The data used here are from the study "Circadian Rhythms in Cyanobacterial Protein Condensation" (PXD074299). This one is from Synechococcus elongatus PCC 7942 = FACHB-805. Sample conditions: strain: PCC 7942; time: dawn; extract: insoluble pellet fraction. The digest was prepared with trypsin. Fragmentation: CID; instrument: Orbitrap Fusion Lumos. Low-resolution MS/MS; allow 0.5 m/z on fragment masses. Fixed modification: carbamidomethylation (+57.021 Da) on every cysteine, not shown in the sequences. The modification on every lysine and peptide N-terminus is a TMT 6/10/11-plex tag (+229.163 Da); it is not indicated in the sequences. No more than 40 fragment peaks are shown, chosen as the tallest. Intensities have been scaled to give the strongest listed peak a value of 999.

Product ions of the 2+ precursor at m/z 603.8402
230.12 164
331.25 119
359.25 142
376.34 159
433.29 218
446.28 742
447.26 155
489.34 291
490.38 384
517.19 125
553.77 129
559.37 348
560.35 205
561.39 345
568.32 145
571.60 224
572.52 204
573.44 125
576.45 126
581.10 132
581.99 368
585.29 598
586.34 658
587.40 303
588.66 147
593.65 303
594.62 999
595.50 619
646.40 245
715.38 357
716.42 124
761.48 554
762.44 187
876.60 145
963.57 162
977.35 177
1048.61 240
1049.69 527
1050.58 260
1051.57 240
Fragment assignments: 376.34 (y1 +K); 433.29 (y2 +G); 561.39 (y3 +Q); 761.48 (y5 +AE); 876.60 (y6 +N[Deamidated]); 331.25 (b1 +T); 446.28 (b2 +N[Deamidated]); 517.19 (b3 +A); 646.40 (b4 +E); 359.25 (y1-NH3); 489.34 (a3); 594.62 (precursor-H2O 2+); 447.26 (b2 isotope); 762.44 (y5 isotope)
Potential peptides:
1. TN[Deamidated]AEQGK | almost certain, 99%
Mods: deamidation on N2 | Monoisotopic mass: 1205.6658 Da | Error: +0.1 ppm | Bonds covered: 6 of 6 | Order not shown by the fragments: none